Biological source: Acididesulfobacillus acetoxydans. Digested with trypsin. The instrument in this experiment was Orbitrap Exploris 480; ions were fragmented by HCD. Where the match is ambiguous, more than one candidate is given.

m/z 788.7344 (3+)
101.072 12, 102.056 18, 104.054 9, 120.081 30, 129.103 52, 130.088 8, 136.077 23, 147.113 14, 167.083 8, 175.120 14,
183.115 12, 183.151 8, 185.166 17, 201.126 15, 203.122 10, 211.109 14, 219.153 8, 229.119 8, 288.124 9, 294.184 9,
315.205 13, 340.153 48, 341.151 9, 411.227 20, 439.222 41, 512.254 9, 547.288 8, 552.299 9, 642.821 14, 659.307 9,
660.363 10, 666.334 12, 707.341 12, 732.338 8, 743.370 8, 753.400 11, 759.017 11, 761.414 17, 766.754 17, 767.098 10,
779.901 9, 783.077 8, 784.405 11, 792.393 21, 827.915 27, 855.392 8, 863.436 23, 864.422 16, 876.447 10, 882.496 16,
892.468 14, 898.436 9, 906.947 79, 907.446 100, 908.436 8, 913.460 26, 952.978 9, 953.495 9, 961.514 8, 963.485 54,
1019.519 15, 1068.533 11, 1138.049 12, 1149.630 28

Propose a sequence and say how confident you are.
#1 (pyro)-QVEVLSAAGLEHQHEGLASMFK [99%]

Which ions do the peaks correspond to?
immonium Q at 101.07, immonium E at 102.06, immonium M at 104.05, immonium F at 120.08, y1-H2O at 129.10, y1-NH3 at 130.09, y1 at 147.11, a2 at 183.12, internal LS at 201.13, b2 at 211.11, internal VE at 229.12, y2 at 294.18, b3 at 340.15, a4 at 411.23, b4 at 439.22, y4 at 512.25, b5 at 552.30, y11^2 at 642.82, y12^2 at 707.34, y7 at 753.40, y14^2 at 792.39, y15^2 at 827.92, y16^2 at 863.44, y8-H2O at 864.42, y17-NH3^2 at 898.44, y17^2 at 906.95, y17^2+i at 907.45, y18^2 at 963.49, y9 at 1019.52, y20-H2O^2 at 1068.53